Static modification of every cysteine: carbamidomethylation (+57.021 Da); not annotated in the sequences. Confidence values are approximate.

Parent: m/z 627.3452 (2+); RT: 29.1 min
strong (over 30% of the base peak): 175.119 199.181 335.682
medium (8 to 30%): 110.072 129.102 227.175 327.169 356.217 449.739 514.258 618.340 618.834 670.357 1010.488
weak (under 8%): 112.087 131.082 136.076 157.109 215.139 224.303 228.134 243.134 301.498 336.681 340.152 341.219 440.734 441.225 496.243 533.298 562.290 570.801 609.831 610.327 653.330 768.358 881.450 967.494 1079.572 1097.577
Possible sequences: {"IIEIDHAMRR": "secure"}
Chemical formula: C53H92N18O15S
Theoretical neutral mass: 1252.6710 Da
Mass error: +3.8 ppm
Backbone bonds with an ion: 6 of 9
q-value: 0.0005
Order taken from the database: I4-D5, A7-R9
Labelled peaks:
* 335.682 = y5 2+
* 175.119 = y1
* 199.181 = a2
* 227.175 = b2
* 618.834 = prec-NH3 2+
* 618.340 = prec-H2O 2+
* 356.217 = b3
* 110.072 = immonium H
* 449.739 = y7 2+
* 670.357 = y5
* 514.258 = y8 2+
* 327.169 = y5-NH3 2+
* 1010.488 = y8-NH3
* 496.243 = int. HAMR
* 112.087 = immonium R-NH3
* 653.330 = y5-NH3
* 881.450 = y7-NH3
* 570.801 = y9 2+
* 562.290 = y9-NH3 2+
* 768.358 = y6-NH3
* 243.134 = int. IE
* 1079.572 = b9
* 157.109 = y1-H2O
* 440.734 = y7-H2O 2+
* 533.298 = y4
* 441.225 = y7-NH3 2+
* 215.139 = int. IE-CO

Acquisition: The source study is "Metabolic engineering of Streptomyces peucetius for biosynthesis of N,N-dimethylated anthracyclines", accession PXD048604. Sampled organism(s): Streptomyces peucetius subsp. caesius. Enzymatic digestion was performed using trypsin. Which instrument and fragmentation? Q Exactive HF and HCD.